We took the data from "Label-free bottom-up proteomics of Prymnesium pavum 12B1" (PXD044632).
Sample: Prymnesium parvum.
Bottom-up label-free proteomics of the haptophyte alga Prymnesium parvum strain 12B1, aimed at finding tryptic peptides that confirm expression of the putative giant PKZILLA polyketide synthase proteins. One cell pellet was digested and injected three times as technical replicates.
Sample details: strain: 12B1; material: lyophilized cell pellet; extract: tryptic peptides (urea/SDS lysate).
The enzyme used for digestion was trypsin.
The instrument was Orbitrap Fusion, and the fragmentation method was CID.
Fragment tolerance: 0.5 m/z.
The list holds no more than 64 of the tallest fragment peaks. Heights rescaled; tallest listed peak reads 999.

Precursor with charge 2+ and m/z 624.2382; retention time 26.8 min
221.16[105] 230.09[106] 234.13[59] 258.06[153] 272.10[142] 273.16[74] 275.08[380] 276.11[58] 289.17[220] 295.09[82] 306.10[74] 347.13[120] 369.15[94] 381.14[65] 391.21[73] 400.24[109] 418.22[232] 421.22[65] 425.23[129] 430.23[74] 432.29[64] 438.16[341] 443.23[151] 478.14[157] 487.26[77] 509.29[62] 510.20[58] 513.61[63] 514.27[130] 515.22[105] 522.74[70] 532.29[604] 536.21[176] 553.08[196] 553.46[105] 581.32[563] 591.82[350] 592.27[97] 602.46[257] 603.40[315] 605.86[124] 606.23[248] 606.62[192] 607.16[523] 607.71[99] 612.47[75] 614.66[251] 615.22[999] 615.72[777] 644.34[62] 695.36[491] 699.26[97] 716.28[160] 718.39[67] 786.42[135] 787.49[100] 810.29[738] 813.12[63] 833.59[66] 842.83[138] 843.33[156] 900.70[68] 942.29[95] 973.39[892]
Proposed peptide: C[Carbamidomethyl]NYDYNENR (prob. 0.99)
PTMs: carbamidomethylation on C1
Calculated mass: 1246.4673 Da
Precursor error: -4.4 ppm
Protein: Uncharacterized protein (AB1Y20_008974, A0AB34K2I1)
Location: 53-61
Taxon: Prymnesium parvum
Residues whose order the peaks leave open: C1-N2, N8-R9
Ions assigned:
mz,ion
258.06,b2-NH3
272.10,y2-NH3
275.08,b2
289.17,y2
400.24,y3-H2O
418.22,y3
421.22,b3-NH3
438.16,b3
487.26,y7++
514.27,y4-H2O
532.29,y4
536.21,b4-NH3
553.08,b4
615.22,prec-H2O++
695.36,y5
699.26,b5-NH3
716.28,b5
810.29,y6
942.29,b7-NH3
973.39,y7